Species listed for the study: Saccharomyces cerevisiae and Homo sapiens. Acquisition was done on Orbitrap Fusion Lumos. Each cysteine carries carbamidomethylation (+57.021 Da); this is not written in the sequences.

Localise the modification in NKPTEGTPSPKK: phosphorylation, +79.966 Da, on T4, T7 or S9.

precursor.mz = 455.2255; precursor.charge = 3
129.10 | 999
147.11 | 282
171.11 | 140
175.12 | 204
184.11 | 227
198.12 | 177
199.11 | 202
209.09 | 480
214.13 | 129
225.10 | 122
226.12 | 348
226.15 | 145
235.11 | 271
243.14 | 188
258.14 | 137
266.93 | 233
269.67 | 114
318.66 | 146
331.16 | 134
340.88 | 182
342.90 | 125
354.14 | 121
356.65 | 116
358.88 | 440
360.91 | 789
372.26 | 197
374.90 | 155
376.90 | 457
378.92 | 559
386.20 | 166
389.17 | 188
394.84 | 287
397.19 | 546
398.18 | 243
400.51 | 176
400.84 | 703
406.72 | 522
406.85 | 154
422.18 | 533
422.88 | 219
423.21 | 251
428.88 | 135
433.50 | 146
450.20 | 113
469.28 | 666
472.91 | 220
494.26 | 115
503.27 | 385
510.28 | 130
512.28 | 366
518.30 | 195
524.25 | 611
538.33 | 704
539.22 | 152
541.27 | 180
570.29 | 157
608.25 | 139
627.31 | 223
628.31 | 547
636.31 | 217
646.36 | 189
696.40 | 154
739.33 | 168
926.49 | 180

The site is S9, and the peptide is written NKPTEGTPS[Phospho]PKK. S9 accounts for y5(2+) at 318.66 and y5 at 636.31, which T7 cannot do. Ion(s) b5 at 570.29, b6 at 627.31 and y5 at 636.31: match for S9, no match for T4.

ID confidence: 0.99
Fragment matches: 129.10 is y1-H2O, 538.33 is y5-H3PO4, 512.28 is y10-H3PO4(2+), 226.12 is b2-NH3, 147.11 is y1, 627.31 is b6, 636.31 is y5, 372.26 is y3, 243.14 is b2, 926.49 is y9-H3PO4, 570.29 is b5, 696.40 is y7-H3PO4, 318.66 is y5(2+), 269.67 is y5-H3PO4(2+)